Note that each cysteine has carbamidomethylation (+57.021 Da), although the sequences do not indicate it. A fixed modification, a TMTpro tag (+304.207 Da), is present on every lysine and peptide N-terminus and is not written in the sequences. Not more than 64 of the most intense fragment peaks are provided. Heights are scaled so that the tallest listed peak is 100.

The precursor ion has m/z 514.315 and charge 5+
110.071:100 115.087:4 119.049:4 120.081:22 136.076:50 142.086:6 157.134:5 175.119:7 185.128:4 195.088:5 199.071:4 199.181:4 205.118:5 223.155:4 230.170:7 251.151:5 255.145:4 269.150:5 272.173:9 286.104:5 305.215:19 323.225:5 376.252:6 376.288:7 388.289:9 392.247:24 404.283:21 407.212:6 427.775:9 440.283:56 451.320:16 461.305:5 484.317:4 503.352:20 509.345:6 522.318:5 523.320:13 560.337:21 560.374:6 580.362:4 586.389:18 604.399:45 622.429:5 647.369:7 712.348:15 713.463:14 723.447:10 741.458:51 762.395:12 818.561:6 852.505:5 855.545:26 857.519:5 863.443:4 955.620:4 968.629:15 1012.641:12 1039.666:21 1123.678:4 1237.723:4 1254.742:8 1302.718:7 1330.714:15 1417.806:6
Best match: VVTHLLALYNQGHIKPR
Chance of being right: 0.99
PTMs: only the fixed ones; Matched intensity: 49%; Backbone bonds with an ion: 8 of 16; Observed mass: 2566.539 Da; Stretches of unproven order: A7-K15
Peak labels:
110.071 100 H immonium
115.087 4 unassigned
119.049 4 unassigned
120.081 22 unassigned
136.076 50 Y immonium
142.086 6 unassigned
157.134 5 int. LA-CO
175.119 7 y1
185.128 4 int. LA
195.088 5 int. GH
199.071 4 unassigned
199.181 4 unassigned
205.118 5 unassigned
223.155 4 int. HL-CO
230.170 7 unassigned
251.151 5 int. HL
255.145 4 y2-NH3
269.150 5 unassigned
272.173 9 y2
286.104 5 unassigned
305.215 19 intact tag
323.225 5 unassigned
376.252 6 unassigned
376.288 7 a1
388.289 9 unassigned
392.247 24 unassigned
404.283 21 b1
407.212 6 unassigned
427.775 9 b5(2+)
440.283 56 unassigned
451.320 16 unassigned
461.305 5 unassigned
484.317 4 b6(2+)
503.352 20 b2
509.345 6 unassigned
522.318 5 unassigned
523.320 13 unassigned
560.337 21 unassigned
560.374 6 unassigned
580.362 4 unassigned
586.389 18 b3-H2O
604.399 45 b3
622.429 5 unassigned
647.369 7 unassigned
712.348 15 unassigned
713.463 14 a4
723.447 10 b4-H2O
741.458 51 b4
762.395 12 unassigned
818.561 6 unassigned
852.505 5 unassigned
855.545 26 unassigned
857.519 5 unassigned
863.443 4 unassigned
955.620 4 unassigned
968.629 15 unassigned
1012.641 12 unassigned
1039.666 21 unassigned
1123.678 4 unassigned
1237.723 4 unassigned
1254.742 8 unassigned
1302.718 7 unassigned
1330.714 15 unassigned
1417.806 6 unassigned

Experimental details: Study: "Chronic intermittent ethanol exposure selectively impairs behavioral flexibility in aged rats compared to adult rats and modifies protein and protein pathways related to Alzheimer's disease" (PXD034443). Sample from Rattus norvegicus. Conditions of this sample: material: hippocampus; time: young adult (8 weeks old at start); tmt mix: ethanol gavage and water gavage rats; fraction: 11. The sample was digested using trypsin. Acquisition was done on Q Exactive HF.